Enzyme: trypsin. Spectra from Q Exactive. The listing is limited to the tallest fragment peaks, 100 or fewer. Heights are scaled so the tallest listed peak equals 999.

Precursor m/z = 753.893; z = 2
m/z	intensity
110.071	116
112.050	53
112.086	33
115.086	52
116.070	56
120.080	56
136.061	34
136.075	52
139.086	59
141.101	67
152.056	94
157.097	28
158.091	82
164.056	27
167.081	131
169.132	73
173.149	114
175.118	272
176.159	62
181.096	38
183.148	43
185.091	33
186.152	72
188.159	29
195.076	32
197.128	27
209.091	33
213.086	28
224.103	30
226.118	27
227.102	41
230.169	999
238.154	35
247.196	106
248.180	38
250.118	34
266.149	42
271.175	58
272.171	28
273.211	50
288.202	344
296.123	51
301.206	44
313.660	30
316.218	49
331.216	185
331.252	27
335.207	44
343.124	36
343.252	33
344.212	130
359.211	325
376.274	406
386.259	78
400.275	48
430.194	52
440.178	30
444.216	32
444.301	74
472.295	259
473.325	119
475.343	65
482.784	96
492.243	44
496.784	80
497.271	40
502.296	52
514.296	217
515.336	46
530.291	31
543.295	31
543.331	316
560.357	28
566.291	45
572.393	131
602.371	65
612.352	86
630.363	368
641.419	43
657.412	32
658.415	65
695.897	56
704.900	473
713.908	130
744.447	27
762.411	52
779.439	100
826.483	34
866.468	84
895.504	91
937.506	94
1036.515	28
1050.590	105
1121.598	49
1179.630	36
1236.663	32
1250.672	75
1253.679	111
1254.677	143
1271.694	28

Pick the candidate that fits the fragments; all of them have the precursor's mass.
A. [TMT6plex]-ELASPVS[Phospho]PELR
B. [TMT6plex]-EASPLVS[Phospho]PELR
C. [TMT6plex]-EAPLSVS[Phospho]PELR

The answer is [TMT6plex]-ELASPVS[Phospho]PELR, option A. Count the b and y ions that match: 8 for A, 5 for B and 5 for C.

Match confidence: 0.99
Labelled peaks:
- immonium R-NH3, 112.086
- y1-NH3, 158.091
- y1, 175.118
- intact tag, 230.169
- y2-NH3, 271.175
- y2, 288.202
- a1, 331.216
- b1, 359.211
- a2, 444.301
- b2, 472.295
- y4-NH3, 497.271
- y4, 514.296
- a3, 515.336
- b3, 543.331
- a4, 602.371
- b4-H2O, 612.352
- b4, 630.363
- precursor-H3PO4++, 704.900
- y7-H3PO4, 779.439
- b6, 826.483
- y8-H3PO4, 866.468
- b7-H3PO4, 895.504
- y9-H3PO4, 937.506
- y10-H3PO4, 1050.590
- b9-H3PO4, 1121.598